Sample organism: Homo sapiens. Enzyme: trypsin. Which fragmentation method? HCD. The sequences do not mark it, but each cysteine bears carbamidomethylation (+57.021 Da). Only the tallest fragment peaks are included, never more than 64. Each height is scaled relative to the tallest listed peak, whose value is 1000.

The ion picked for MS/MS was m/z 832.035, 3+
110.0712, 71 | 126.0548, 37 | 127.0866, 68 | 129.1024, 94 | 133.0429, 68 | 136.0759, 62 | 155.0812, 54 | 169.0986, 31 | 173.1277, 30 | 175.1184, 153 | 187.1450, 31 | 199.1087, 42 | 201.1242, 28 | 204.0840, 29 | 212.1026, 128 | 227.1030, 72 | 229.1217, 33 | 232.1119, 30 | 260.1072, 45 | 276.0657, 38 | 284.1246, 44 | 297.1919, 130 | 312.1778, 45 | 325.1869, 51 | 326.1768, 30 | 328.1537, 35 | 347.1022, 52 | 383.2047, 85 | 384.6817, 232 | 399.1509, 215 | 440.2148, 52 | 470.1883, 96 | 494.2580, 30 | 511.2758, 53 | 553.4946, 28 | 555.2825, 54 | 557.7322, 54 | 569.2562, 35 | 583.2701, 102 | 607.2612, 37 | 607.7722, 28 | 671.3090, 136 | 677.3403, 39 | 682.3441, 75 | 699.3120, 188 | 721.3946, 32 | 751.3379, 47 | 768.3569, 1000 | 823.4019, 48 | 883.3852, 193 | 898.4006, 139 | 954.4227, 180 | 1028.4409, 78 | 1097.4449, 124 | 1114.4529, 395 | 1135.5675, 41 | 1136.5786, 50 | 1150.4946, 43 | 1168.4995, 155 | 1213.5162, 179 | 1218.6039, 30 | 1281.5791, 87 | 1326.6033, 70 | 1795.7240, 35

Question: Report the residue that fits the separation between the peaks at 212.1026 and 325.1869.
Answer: Between the peaks lies a gap of 113.0843, matching leucine or isoleucine (L/I), for which the residue mass is 113.0841.

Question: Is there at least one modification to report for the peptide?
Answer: None to report.

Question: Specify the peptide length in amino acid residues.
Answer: 23 residues long.

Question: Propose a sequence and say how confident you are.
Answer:
1) GPGLDCVPEGDALVCADPCQAHR | 99%

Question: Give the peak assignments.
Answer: {"Imm-H": 110.07, "a2": 127.09, "Imm-C(cam)": 133.04, "b2": 155.08, "y1": 175.12, "PE-CO internal": 199.11, "b3": 212.10, "PE internal": 227.10, "CV-CO internal": 232.11, "CV internal": 260.11, "DC internal": 276.07, "PEG internal": 284.12, "a4": 297.19, "y2": 312.18, "b4": 325.19, "CAD internal": 347.10, "y6++": 384.68, "PEGD internal": 399.15, "b5": 440.21, "PEGDA internal": 470.19, "y4": 511.28, "y9++": 557.73, "PEGDAL internal": 583.27, "y10++": 607.26, "y5": 671.31, "b7": 699.31, "y6-NH3": 751.34, "y6": 768.36, "y7": 883.39, "y16++": 898.40, "y8": 954.42, "b11": 1097.44, "y9": 1114.45, "b12-H2O": 1150.49, "b12": 1168.50, "y10": 1213.52, "b13": 1281.58, "y11": 1326.60}